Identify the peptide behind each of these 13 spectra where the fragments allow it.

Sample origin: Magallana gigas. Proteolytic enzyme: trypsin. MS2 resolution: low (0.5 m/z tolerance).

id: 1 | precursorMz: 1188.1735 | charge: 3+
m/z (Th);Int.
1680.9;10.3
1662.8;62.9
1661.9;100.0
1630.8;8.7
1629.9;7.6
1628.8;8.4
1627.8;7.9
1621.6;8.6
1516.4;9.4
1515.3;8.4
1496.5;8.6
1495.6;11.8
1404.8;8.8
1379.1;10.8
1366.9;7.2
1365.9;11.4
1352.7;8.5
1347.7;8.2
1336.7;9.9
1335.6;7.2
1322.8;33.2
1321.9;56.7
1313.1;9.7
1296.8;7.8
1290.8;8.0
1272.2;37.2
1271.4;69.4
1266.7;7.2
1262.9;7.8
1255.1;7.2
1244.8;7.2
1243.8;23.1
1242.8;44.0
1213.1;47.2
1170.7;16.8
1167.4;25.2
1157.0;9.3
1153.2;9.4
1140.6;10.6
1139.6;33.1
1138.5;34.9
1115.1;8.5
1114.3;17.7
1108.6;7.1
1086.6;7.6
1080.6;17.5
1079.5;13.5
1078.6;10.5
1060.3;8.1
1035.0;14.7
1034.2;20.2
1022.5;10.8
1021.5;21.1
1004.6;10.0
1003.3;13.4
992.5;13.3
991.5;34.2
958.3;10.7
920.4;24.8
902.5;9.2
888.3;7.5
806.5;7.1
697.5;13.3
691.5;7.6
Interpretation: MEGPTC[Carbamidomethyl]MITGPC[Carbamidomethyl]C[Carbamidomethyl]PN[Deamidated]DIDFNIFGQDGTTEVGK [low]; or MEGPTC[Carbamidomethyl]MITGPC[Carbamidomethyl]C[Carbamidomethyl]PNDIDFN[Deamidated]IFGQDGTTEVGK [very low]
Localization is not certain.
Identified fragments under the best match: 691.5 = y7 | 806.5 = y8 | 991.5 = y10 | 1138.5 = y11 | 1627.8 = y15 | 1242.8 = y22^2 | 1271.4 = y23^2 | 1321.9 = y24^2 | 920.4 = b8 | 1021.5 = b9 | 1078.6 = b10 | 1335.6 = b12 | 1495.6 = b13 | 1213.1 = b21^2 | 1630.8 = b29^2 | 1347.7 = y13-H2O | 902.5 = b8-H2O | 992.5 = y10 iso1 | 1022.5 = b9 iso1 | 1496.5 = b13 iso1 | 1628.8 = y15 iso1

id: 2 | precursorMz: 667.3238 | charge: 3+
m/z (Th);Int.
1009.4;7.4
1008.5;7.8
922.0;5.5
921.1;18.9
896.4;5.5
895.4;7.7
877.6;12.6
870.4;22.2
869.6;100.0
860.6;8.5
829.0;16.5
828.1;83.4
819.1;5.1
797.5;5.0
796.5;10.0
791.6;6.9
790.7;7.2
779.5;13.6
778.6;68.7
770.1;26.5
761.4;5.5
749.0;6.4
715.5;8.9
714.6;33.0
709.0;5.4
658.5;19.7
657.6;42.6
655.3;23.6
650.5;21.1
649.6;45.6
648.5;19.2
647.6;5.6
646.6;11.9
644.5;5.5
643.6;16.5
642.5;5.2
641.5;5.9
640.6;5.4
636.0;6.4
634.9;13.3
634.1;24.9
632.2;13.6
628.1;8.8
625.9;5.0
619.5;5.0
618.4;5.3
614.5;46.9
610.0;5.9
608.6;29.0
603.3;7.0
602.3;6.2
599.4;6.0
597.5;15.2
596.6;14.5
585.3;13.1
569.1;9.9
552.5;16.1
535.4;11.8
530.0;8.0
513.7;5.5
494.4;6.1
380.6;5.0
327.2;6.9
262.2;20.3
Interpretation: ASSVVQETQGHDNIRDSR isolated at M+1 [very high]
Modified residues: none
Identified fragments: 262.2 = y2 | 646.6 = y5 | 535.4 = y9^2 | 599.4 = y10^2 | 649.6 = y11^2 | 714.6 = y12^2 | 778.6 = y13^2 | 828.1 = y14^2 | 552.5 = y14^3 | 877.6 = y15^2 | 921.1 = y16^2 | 614.5 = y16^3 | 643.6 = y17^3 | 494.4 = b10^2 | 869.6 = b16^2 | 327.2 = b4-H2O | 860.6 = b16-H2O^2 | 647.6 = y5 iso1

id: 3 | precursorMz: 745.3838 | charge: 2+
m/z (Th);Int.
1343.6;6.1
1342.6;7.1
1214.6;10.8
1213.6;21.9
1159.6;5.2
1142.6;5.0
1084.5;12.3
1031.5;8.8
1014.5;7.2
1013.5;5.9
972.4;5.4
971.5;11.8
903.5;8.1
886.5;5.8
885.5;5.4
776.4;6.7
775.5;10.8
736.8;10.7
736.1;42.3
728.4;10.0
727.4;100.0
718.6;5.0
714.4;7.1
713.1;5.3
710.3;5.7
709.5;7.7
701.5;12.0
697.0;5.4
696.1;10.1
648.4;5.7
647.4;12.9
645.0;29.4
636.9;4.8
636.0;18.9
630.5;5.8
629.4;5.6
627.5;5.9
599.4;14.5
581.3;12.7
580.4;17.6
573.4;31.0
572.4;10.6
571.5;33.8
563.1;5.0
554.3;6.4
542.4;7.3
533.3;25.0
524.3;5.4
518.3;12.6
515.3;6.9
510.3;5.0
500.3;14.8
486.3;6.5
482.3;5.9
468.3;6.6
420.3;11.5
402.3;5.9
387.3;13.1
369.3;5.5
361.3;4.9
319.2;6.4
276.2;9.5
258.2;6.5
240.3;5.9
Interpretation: SLEQQQKELEEK isolated at M+1 [very high]
Modified residues: none
Identified fragments: 276.2 = y2 | 518.3 = y4 | 647.4 = y5 | 775.5 = y6 | 903.5 = y7 | 1031.5 = y8 | 1159.6 = y9 | 580.4 = y9^2 | 645.0 = y10^2 | 701.5 = y11^2 | 714.4 = b6 | 971.5 = b8 | 1084.5 = b9 | 1213.6 = b10 | 1342.6 = b11 | 258.2 = y2-H2O | 387.3 = y3-H2O | 500.3 = y4-H2O | 629.4 = y5-H2O | 885.5 = y7-H2O | 886.5 = y7-NH3 | 1013.5 = y8-H2O | 1014.5 = y8-NH3 | 1142.6 = y9-NH3 | 571.5 = y9-H2O^2 | 636.0 = y10-H2O^2 | 736.1 = precursor-H2O^2 | 736.8 = precursor-NH3^2 | 648.4 = y5 iso1 | 776.4 = y6 iso1 | 972.4 = b8 iso1 | 1214.6 = b10 iso1 | 1343.6 = b11 iso1

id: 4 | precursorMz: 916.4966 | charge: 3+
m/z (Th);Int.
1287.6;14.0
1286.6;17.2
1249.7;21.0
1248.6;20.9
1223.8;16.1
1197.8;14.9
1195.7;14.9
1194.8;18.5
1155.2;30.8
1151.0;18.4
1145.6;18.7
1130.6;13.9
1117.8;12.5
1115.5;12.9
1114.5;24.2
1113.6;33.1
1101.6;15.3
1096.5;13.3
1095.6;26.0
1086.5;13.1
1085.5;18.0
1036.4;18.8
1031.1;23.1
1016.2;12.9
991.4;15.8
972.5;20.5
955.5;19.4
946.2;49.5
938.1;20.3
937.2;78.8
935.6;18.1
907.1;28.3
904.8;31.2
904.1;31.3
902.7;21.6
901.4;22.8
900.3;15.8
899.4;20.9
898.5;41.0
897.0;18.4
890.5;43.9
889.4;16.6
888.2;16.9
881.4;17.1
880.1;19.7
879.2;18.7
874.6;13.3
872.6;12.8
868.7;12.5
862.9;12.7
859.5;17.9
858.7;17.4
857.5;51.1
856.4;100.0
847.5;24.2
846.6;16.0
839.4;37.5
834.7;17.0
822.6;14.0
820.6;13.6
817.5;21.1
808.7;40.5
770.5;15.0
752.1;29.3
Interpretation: YGISPQNVILYGQSIGTVPTIDLAAR isolated at M+1 [high]
Modified residues: none
Identified fragments: 856.4 = y8 | 955.5 = y9 | 1113.6 = y11 | 888.2 = y17^2 | 859.5 = b8 | 972.5 = b9 | 1085.5 = b10 | 1248.6 = b11 | 817.5 = b15^2 | 946.2 = b18^2 | 1101.6 = b21^2 | 937.2 = b18-H2O^2 | 857.5 = y8 iso1 | 1086.5 = b10 iso1 | 1114.5 = y11 iso1

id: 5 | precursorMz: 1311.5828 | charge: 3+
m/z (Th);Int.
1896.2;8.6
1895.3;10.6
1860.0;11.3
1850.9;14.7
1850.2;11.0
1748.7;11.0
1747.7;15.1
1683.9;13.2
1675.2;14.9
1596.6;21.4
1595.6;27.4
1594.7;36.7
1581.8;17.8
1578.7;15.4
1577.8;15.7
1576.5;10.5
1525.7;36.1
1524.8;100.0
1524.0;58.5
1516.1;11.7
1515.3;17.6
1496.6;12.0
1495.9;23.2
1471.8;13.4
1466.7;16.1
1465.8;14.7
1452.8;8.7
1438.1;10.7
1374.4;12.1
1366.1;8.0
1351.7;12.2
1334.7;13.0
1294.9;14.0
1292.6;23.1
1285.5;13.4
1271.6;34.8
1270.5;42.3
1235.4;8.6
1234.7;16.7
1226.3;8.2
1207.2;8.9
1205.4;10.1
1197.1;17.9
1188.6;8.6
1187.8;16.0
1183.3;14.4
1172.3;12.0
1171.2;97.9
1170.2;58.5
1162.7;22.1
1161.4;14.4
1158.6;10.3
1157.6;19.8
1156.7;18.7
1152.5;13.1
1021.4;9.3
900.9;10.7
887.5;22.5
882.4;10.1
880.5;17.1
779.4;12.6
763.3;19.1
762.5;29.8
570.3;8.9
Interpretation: QQLAEGFLGN[Deamidated]GAYDEPSNENNC[Carbamidomethyl]PGVNYLTSQC[Carbamidomethyl]SVAK [moderate]; or QQLAEGFLGNGAYDEPSNEN[Deamidated]NC[Carbamidomethyl]PGVNYLTSQC[Carbamidomethyl]SVAK [very low]; or QQLAEGFLGNGAYDEPSNENN[Deamidated]C[Carbamidomethyl]PGVNYLTSQC[Carbamidomethyl]SVAK [very low]
Localization is not certain.
Identified fragments under the best match: 779.4 = y7 | 880.5 = y8 | 1156.7 = y10 | 1270.5 = y11 | 1683.9 = y15 | 1021.4 = y18^2 | 1170.2 = y21^2 | 1234.7 = y22^2 | 1438.1 = y26^2 | 570.3 = b5 | 887.5 = b8 | 1465.8 = b14 | 1594.7 = b15 | 1351.7 = y12-H2O | 762.5 = y14^2 or y7-NH3 | 1524.0 = y28^2 or y14 | 1577.8 = b29^2 or b15-NH3 | 1271.6 = y11 iso1 | 1466.7 = b14 iso1 | 1595.6 = b15 iso1

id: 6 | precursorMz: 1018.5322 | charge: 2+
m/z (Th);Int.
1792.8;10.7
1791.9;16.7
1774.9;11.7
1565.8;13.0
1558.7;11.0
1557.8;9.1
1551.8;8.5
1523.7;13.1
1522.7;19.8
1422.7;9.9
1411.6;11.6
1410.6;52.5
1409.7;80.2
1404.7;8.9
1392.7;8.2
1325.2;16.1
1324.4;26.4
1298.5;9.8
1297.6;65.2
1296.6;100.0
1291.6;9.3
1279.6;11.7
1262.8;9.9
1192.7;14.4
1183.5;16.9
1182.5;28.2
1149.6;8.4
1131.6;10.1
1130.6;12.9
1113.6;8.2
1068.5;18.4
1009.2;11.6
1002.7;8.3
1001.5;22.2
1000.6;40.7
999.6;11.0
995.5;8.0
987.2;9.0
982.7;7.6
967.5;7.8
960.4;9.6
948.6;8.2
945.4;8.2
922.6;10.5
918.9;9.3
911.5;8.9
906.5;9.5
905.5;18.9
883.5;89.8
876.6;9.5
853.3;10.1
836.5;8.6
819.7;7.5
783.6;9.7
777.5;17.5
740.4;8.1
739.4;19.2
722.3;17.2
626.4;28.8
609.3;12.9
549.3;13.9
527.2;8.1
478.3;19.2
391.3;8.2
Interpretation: VNLDAIINNYQDLASFPK isolated at M+1 [very high]
Modified residues: none
Identified fragments: 391.3 = y3 | 478.3 = y4 | 549.3 = y5 | 777.5 = y7 | 905.5 = y8 | 1068.5 = y9 | 1182.5 = y10 | 1296.6 = y11 | 1409.7 = y12 | 1522.7 = y13 | 911.5 = y16^2 | 626.4 = b6 | 739.4 = b7 | 853.3 = b8 | 967.5 = b9 | 1130.6 = b10 | 1557.8 = b14 | 1791.9 = b16 | 1279.6 = y11-NH3 | 1392.7 = y12-NH3 | 609.3 = b6-NH3 | 722.3 = b7-NH3 | 836.5 = b8-NH3 | 1113.6 = b10-NH3 | 1774.9 = b16-NH3 | 1009.2 = precursor-H2O^2 | 740.4 = b7 iso1 | 906.5 = y8 iso1 | 1131.6 = b10 iso1 | 1183.5 = y10 iso1 | 1297.6 = y11 iso1 | 1410.6 = y12 iso1 | 1523.7 = y13 iso1 | 1558.7 = b14 iso1 | 1792.8 = b16 iso1

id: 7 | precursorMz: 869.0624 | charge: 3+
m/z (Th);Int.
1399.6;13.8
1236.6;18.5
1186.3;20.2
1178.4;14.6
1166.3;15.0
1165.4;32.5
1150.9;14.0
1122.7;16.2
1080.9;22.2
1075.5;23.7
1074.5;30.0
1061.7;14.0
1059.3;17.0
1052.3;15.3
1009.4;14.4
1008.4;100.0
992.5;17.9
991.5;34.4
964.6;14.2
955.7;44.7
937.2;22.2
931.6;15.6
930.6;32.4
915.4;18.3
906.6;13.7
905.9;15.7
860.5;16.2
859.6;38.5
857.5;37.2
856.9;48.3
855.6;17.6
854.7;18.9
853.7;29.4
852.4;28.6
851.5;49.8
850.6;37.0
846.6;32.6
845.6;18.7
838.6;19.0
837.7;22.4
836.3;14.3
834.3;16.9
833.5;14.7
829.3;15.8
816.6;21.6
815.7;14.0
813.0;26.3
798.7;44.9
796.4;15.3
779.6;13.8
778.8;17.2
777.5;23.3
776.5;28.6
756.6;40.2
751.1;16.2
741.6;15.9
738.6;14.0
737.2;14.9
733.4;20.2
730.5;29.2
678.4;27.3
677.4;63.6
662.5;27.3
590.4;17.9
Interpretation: ATDDDSGAFGDIAYTIQSVSNNGASK isolated at M+1 [low]; or ATDDDSGAFGDIAYTIQ[Deamidated]SVSNNGASK [low]
The extra dalton could be deamidation or an isotope peak.
Identified fragments under the best match: 590.4 = y6 | 677.4 = y7 | 776.5 = y8 | 991.5 = y10 | 662.5 = b7 | 733.4 = b8 | 1052.3 = b11 | 1165.4 = b12 | 1236.6 = b13 | 1399.6 = b14 | 751.1 = b15^2 | 964.6 = b19^2 | 1008.4 = b20^2 | 1186.3 = b24^2 | 798.7 = b16-H2O^2 | 955.7 = b19-H2O^2 | 678.4 = y7 iso1 | 992.5 = y10 iso1 | 1166.3 = b12 iso1

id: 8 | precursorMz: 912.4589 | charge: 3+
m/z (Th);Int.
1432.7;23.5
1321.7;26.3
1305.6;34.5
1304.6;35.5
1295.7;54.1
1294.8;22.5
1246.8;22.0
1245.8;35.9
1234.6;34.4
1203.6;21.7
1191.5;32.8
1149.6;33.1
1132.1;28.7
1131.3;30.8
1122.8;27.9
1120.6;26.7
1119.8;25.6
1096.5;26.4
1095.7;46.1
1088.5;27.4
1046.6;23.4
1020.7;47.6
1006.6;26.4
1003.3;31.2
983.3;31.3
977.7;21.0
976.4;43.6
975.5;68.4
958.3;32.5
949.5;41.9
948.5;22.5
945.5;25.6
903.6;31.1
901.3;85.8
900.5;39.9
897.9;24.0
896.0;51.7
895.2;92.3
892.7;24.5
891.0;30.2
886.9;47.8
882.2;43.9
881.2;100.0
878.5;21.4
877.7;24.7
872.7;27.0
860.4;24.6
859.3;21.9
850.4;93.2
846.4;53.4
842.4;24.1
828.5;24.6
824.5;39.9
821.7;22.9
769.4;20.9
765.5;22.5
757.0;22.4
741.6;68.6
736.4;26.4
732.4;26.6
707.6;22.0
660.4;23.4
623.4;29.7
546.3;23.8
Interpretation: GHLDNISNNLLIGATNIENGEANN[Deamidated]VK [low]; or GHLDNISNNLLIGATNIENGEAN[Deamidated]NVK [very low]
Localization is not certain.
Identified fragments under the best match: 546.3 = y5 | 732.4 = y7 | 846.4 = y8 | 975.5 = y9 | 1088.5 = y10 | 1191.5 = b11 | 1304.6 = b12 | 1432.7 = b14 | 824.5 = b16^2 | 881.2 = b17^2 | 945.5 = b18^2 | 1095.7 = b21^2 | 1131.3 = b22^2 | 1245.8 = b24^2 | 976.4 = y9 iso1 | 1305.6 = b12 iso1

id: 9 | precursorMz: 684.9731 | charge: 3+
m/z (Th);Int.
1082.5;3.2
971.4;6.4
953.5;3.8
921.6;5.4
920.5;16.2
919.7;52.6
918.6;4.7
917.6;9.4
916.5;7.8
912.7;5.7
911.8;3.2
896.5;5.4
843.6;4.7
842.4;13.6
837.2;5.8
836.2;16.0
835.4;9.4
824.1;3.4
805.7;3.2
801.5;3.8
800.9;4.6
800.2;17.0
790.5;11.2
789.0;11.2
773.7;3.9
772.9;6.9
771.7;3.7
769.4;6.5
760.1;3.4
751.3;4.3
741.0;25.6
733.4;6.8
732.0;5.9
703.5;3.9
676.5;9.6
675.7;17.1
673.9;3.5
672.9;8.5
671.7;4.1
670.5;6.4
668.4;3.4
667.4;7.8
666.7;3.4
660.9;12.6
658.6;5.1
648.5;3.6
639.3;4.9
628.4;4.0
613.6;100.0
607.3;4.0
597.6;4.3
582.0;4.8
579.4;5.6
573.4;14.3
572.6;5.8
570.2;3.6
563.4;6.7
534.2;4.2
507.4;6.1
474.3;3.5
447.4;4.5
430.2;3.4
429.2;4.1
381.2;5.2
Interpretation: VINFVC[Carbamidomethyl]YGEEN[Deamidated]GYSAMAK [high]
Modified residues: carbamidomethylation on C6 and deamidation on N11
Precursor error: +0.3 ppm
Identified fragments: 507.4 = y5 | 670.5 = y6 | 842.4 = y8 | 971.4 = y9 | 579.4 = y11^2 | 660.9 = y12^2 | 741.0 = y13^2 | 790.5 = y14^2 | 474.3 = b4 | 573.4 = b5 | 733.4 = b6 | 896.5 = b7 | 843.6 = y8 iso1

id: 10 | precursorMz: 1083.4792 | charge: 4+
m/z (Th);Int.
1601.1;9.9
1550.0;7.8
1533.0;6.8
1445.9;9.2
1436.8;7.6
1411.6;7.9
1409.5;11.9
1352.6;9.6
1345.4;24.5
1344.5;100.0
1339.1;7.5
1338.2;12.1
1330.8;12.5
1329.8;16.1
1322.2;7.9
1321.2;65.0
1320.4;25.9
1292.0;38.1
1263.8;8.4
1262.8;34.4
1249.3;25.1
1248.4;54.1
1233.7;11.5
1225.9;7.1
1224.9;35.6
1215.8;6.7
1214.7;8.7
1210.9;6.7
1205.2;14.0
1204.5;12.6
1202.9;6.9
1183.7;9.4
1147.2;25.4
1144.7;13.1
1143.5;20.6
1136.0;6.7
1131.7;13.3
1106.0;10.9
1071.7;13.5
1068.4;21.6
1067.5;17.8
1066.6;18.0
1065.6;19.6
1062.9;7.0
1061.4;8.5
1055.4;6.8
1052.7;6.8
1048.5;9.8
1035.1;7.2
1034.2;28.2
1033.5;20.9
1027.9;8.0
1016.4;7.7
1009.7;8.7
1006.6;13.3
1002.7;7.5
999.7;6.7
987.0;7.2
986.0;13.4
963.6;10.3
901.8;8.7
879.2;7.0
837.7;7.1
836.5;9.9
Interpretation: N[Deamidated]WASSLDELDTPIETYSDYC[Carbamidomethyl]PTVAAGTDKHEYTSYSSR [low]; or NWASSLDELDTPIETYSDYC[Carbamidomethyl]PTVAAGTDKHEYTSYSSR[Deamidated] [very low]; or NWASSLDELDTPIETYSDYC[Carbamidomethyl]PTVAAGTDKHEYTSYSSR isolated at M+1 [very low]
Identified fragments under the best match: 1065.6 = y19^2 | 1147.2 = y20^2 | 1204.5 = y21^2 | 1248.4 = y22^2 | 1329.8 = y23^2 | 963.6 = y25^3 | 1550.0 = y27^2 | 1143.5 = y30^3 | 1224.9 = y32^3 | 1233.7 = b11

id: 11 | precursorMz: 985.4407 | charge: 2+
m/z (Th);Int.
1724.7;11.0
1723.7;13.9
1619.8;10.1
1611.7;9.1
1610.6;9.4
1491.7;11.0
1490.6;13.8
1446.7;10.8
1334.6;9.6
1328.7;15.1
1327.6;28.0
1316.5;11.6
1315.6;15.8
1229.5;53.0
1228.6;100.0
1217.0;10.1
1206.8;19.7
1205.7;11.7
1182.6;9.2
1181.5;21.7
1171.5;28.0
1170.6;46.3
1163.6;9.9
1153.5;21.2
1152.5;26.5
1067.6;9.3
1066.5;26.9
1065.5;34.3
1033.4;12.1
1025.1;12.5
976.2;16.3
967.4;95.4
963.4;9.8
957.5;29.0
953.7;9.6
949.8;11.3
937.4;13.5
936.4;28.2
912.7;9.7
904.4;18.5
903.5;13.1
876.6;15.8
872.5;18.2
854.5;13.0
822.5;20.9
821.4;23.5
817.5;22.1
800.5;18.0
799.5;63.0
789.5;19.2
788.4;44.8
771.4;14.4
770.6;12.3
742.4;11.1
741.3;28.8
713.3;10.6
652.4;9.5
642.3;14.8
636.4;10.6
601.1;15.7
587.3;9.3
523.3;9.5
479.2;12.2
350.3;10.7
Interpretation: YWEYVYEDSM[Oxidation]DLIAR isolated at M+1 [very high]
Modified residues: oxidation on M10
Identified fragments: 587.3 = y5 | 821.4 = y7 | 936.4 = y8 | 1065.5 = y9 | 1228.6 = y10 | 1327.6 = y11 | 1490.6 = y12 | 1619.8 = y13 | 903.5 = y14^2 | 350.3 = b2 | 479.2 = b3 | 642.3 = b4 | 741.3 = b5 | 904.4 = b6 | 1033.4 = b7 | 1610.6 = b12 | 1723.7 = b13 | 713.3 = a5 | 976.2 = precursor-H2O^2 | 742.4 = b5 iso1 | 937.4 = y8 iso1 | 1066.5 = y9 iso1 | 1229.5 = y10 iso1 | 1328.7 = y11 iso1 | 1491.7 = y12 iso1 | 1611.7 = b12 iso1 | 1724.7 = b13 iso1

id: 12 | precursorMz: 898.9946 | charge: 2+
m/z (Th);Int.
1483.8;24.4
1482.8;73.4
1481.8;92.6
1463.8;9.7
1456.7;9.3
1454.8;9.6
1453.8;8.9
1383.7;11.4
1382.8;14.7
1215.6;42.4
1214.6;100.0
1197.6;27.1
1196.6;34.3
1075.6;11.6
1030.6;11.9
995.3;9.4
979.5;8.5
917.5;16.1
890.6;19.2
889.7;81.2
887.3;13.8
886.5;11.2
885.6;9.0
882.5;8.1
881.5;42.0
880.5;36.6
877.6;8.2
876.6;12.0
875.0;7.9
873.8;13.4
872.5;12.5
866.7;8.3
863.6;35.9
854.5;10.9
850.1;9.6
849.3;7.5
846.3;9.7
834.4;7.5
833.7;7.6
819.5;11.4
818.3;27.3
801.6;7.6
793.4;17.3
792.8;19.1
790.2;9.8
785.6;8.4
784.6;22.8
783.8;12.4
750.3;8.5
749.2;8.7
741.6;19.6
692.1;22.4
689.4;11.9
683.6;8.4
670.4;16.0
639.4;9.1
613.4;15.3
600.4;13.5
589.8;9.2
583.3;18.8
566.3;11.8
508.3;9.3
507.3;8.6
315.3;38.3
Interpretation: EVIRDQSGPTIWVPAK isolated at M+1 [very high]
Modified residues: none
Identified fragments: 315.3 = y3 | 600.4 = y5 | 1454.8 = y13 | 784.6 = y14^2 | 834.4 = y15^2 | 613.4 = b5 | 885.6 = b8 | 1196.6 = b11 | 1382.8 = b12 | 692.1 = b12^2 | 1481.8 = b13 | 790.2 = b14^2 | 1463.8 = b13-H2O | 1453.8 = a13 | 583.3 = y5-NH3 or y11-H2O^2 | 741.6 = b13^2 or b6 | 889.7 = precursor-H2O^2 | 1197.6 = b11 iso1 | 1383.7 = b12 iso1 | 1482.8 = b13 iso1

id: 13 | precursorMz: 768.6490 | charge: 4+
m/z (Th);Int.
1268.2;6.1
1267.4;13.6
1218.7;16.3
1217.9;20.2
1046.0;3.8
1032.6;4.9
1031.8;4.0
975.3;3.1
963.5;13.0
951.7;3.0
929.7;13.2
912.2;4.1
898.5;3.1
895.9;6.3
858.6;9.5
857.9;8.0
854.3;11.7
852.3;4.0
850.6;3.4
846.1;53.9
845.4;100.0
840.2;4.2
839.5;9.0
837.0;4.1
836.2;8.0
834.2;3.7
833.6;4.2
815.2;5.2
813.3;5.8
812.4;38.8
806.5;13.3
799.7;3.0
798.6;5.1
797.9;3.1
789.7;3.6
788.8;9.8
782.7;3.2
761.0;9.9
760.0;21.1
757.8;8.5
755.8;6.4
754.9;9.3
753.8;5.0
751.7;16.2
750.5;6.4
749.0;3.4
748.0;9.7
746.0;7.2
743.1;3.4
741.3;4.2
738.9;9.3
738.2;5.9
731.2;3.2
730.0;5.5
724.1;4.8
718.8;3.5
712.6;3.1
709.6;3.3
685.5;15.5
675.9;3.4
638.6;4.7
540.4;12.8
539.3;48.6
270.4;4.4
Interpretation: GQTTLEYRPVIDTTLNKEC[Propionamide]EAVPPAVR [very low]
Identified fragments: 539.3 = y5 | 709.6 = y7 | 857.9 = y22^3 | 1217.9 = b21^2 | 812.4 = b21^3 | 1267.4 = b22^2 | 788.8 = b14^2 or b20^3 | 845.4 = b15^2 or b22^3 | 540.4 = y5 iso1